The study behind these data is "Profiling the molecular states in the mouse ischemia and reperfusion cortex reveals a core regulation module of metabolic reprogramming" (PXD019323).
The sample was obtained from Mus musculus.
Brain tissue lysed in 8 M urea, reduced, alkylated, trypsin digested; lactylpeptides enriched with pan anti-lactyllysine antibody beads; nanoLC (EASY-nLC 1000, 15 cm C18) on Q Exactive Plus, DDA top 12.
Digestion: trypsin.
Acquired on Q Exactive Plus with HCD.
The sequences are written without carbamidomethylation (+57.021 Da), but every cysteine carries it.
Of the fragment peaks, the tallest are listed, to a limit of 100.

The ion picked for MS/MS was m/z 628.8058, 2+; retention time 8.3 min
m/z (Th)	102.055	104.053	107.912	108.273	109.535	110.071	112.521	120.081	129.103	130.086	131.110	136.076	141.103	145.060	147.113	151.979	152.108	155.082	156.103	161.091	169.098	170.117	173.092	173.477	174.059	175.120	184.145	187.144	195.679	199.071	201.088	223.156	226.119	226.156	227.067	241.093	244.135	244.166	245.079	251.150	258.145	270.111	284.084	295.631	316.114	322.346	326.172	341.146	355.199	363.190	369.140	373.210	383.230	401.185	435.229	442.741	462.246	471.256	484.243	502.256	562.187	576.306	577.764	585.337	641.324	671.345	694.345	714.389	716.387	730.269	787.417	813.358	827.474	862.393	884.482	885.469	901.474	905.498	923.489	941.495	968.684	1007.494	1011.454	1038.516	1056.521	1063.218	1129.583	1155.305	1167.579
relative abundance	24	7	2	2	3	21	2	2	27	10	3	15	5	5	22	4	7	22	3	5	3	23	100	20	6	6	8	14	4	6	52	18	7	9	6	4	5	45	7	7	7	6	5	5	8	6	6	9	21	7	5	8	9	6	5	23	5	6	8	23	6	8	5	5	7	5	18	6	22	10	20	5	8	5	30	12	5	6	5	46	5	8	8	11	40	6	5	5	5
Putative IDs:
* AEDGPAK[hydroxyisobutyryl]EEPK 90%
Modified residues: hydroxyisobutyrylation on K7; Error: +3.1 ppm; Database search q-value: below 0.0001; Protein: Neuromodulin (Gap43, P06837); Location: 147-157; Organism: Mus musculus
Peak identities: [(147.11, "y1"), (244.17, "y2"), (373.21, "y3"), (502.26, "y4"), (716.39, "y5"), (787.42, "y6"), (884.48, "y7"), (442.74, "y7^2"), (941.50, "y8"), (471.26, "y8^2"), (1056.52, "y9"), (201.09, "b2"), (316.11, "b3"), (129.10, "y1-18"), (130.09, "y1-17"), (226.16, "y2-18"), (355.20, "y3-18"), (484.24, "y4-18"), (923.49, "y8-18"), (462.25, "y8-18^2"), (1038.52, "y9-18"), (173.09, "a2"), (141.10, "int PA-28"), (155.08, "int GP"), (169.10, "int PA"), (226.12, "int GPA"), (227.07, "int ED-18"), (245.08, "int ED"), (270.11, "int DGP"), (341.15, "int DGPA"), (383.23, "int PAK[hydroxyisobutyryl]"), (102.06, "imm E")]